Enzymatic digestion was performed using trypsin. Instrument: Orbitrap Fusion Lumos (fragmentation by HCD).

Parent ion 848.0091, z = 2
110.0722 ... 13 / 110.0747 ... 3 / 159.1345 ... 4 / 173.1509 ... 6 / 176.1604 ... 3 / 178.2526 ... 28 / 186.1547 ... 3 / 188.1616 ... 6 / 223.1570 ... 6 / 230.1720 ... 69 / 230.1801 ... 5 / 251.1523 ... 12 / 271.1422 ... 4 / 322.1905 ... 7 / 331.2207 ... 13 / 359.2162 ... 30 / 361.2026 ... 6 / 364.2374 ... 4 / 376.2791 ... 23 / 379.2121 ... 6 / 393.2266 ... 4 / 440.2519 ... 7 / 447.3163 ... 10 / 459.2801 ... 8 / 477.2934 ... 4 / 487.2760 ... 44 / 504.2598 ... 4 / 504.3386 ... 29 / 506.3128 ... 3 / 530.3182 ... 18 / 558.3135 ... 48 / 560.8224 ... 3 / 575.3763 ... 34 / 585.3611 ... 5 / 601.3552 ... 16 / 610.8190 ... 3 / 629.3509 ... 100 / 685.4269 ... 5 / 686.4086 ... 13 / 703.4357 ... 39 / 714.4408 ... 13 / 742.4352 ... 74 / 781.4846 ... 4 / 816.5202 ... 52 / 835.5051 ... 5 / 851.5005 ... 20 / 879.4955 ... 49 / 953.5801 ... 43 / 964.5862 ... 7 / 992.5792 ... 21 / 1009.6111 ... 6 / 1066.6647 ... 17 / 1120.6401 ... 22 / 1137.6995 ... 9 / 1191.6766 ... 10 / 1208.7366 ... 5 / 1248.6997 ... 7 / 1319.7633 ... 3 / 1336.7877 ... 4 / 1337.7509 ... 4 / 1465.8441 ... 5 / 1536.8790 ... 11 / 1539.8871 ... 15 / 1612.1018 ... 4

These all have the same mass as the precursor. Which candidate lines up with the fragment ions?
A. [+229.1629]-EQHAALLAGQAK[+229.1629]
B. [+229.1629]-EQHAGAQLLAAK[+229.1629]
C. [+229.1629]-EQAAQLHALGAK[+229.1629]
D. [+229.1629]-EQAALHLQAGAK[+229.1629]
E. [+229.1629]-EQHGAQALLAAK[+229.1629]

(D)

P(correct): 0.99
Ion assignments:
- y1, 376.2791
- y2, 447.3163
- y3, 504.3386
- y4, 575.3763
- y5, 703.4357
- y6, 816.5202
- y7, 953.5801
- y7++, 477.2934
- y8, 1066.6647
- y9, 1137.6995
- y10, 1208.7366
- b1, 359.2162
- b2, 487.2760
- b3, 558.3135
- b4, 629.3509
- b5, 742.4352
- b6, 879.4955
- b6++, 440.2519
- b7, 992.5792
- b8, 1120.6401
- b8++, 560.8224
- b9, 1191.6766
- b10, 1248.6997
- y5-NH3, 686.4086
- y11-NH3, 1319.7633
- a1, 331.2207
- a2, 459.2801
- a3, 530.3182
- a4, 601.3552
- a5, 714.4408
- a6, 851.5005
- a7, 964.5862
- internal LH-CO, 223.1570
- internal LH, 251.1523
- internal QAA, 271.1422
- internal ALH, 322.1905
- internal LHL, 364.2374
- internal HLQ, 379.2121
- internal AALH, 393.2266
- imm. H, 110.0722
- cleaved tag, 230.1720